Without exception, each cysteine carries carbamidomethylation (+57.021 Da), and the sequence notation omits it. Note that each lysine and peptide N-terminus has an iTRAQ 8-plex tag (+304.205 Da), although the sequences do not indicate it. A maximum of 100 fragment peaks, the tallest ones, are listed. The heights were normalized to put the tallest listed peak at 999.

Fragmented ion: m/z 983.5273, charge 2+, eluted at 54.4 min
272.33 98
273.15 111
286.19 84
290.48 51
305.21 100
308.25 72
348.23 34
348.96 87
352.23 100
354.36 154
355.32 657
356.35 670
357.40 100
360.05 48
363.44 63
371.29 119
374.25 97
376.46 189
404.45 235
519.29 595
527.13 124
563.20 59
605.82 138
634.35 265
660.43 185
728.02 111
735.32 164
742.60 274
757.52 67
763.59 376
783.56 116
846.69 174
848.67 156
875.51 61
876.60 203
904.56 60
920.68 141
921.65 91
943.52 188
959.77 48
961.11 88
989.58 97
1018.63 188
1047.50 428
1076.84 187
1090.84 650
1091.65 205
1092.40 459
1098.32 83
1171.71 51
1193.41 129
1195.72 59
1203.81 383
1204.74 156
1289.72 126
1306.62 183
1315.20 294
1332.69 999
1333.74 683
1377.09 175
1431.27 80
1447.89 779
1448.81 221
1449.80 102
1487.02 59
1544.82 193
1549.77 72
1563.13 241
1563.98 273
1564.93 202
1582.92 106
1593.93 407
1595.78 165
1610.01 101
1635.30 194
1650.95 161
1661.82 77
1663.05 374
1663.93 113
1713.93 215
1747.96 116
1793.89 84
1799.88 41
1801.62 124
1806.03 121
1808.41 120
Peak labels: 272.33 [y(2) +PR] | 660.43 [y(6)] | 920.68 [y(8) +FI] | 1090.84 [y(10) +LG] | 1203.81 [y(11) +I] | 1332.69 [y(12) +E] | 1447.89 [y(13) +D] | 1563.13 [y(14) +D] | 404.45 [b(1) +V] | 519.29 [b(2) +D] | 634.35 [b(3) +D] | 763.59 [b(4) +E] | 876.60 [b(5) +I] | 989.58 [b(6) +L] | 1593.93 [b(12)] | 355.32 [y(3)-H2O] | 356.35 [y(3)-NH3] | 959.77 [y(9)-H2O] | 1544.82 [y(14)-H2O] | 376.46 [a(1)] | 848.67 [a(5)] | 357.40 [y(3)-NH3 iso1] | 921.65 [y(8) iso1] | 1091.65 [y(10) iso1] | 1204.74 [y(11) iso1] | 1333.74 [y(12) iso1] | 1448.81 [y(13) iso1] | 1563.98 [y(14) iso1]
Likeliest peptide: VDDEILGFISEATPR (0.99)
PTMs: only the fixed ones | Formula: C80[13C]7H140N21[15N]O29 | Theoretical neutral mass: 1965.0362 Da | Cleavages seen: 10 of 14 | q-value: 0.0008 | Order taken from the database: F8-I9, S10-A12, P14-R15

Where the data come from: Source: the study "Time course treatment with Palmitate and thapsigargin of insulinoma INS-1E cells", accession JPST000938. Derived from Rattus rattus. Sample conditions: material: INS-1E insulinoma cells; strain: INS-1E. Enzyme used for proteolysis: trypsin. Note that the data were acquired on LTQ Orbitrap Velos with CID fragmentation. Low-resolution MS/MS; allow 0.5 m/z on fragment masses.